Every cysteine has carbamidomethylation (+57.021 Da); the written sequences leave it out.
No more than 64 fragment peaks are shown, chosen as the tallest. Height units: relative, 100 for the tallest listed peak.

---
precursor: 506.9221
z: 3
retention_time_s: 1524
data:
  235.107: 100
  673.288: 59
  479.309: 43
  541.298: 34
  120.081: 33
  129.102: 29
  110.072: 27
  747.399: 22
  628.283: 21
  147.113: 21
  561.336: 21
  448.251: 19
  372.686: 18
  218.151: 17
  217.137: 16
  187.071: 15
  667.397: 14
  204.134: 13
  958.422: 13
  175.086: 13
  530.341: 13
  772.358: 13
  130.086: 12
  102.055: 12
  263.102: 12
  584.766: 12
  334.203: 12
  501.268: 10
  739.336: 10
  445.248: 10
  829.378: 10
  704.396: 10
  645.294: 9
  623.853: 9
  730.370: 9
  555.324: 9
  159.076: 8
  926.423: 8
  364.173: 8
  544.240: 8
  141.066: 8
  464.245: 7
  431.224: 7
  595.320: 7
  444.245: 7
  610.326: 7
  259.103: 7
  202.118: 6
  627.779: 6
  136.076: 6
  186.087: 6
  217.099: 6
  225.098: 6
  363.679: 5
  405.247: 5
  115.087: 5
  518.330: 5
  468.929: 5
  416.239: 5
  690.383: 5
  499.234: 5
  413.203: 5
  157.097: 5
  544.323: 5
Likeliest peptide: GGSRGEEVGELSR(cit)GK, 0.90
Elemental formula: C60H103N21O25
Mass error: +0.7 ppm
Matched intensity: 31%
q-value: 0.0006
Protein match: 2',3'-cyclic-nucleotide 3'-phosphodiesterase (CNP, P09543)
Residues: 357-371
Taxon: Homo sapiens
Precursor neutral mass: 1517.744 Da
Residues whose order the peaks leave open: G1-E7, S12-R13
Ion assignments: imm E at 102.055 | y1-18 at 129.102 | y1-17 at 130.086 | y1 at 147.113 | y2 at 204.134 | y4-17 at 431.224 | y4 at 448.251 | y5 at 561.336 | a7 at 645.294 | b7 at 673.288 | y6 at 690.383 | y7-17 at 730.370 | y7 at 747.399 | b8 at 772.358 | b9 at 829.378 | b10 at 958.422

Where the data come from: In terms of species, the sample is from Homo sapiens. The digesting enzyme was trypsin. Fragmentation technique: HCD.